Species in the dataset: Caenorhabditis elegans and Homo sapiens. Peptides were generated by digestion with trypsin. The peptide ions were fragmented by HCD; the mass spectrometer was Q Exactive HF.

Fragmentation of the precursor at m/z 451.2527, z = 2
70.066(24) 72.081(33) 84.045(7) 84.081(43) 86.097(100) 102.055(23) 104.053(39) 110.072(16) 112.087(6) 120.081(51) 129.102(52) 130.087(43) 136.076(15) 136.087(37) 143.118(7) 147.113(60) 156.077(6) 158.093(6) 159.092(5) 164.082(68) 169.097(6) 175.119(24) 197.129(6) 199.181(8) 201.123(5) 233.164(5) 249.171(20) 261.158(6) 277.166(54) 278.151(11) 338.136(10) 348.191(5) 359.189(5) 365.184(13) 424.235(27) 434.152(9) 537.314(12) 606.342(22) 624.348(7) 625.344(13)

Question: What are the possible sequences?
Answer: (+26.02)-HIFLSMK (confidence 85%)

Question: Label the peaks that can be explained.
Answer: 147.11 [y1] | 278.15 [y2] | 365.18 [y3] | 625.34 [y5] | 164.08 [b1] | 277.17 [b2] | 424.24 [b3] | 537.31 [b4] | 624.35 [b5] | 129.10 [y1-H2O] | 130.09 [y1-NH3] | 606.34 [b5-H2O] | 136.09 [a1] | 249.17 [a2] | 201.12 [LS internal] | 233.16 [IF-CO internal] | 261.16 [IF internal] | 348.19 [FLS internal] | 84.08 [immonium K-NH3] | 86.10 [immonium L/I] | 104.05 [immonium M] | 110.07 [immonium H] | 120.08 [immonium F]

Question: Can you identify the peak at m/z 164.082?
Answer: The peak at m/z 164.082 is the ion b1, which here means the first residue (H), charge 1+.

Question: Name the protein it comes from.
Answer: 60S ribosomal protein L29 (rpl-29, O45226, Caenorhabditis elegans), residues 27 to 33.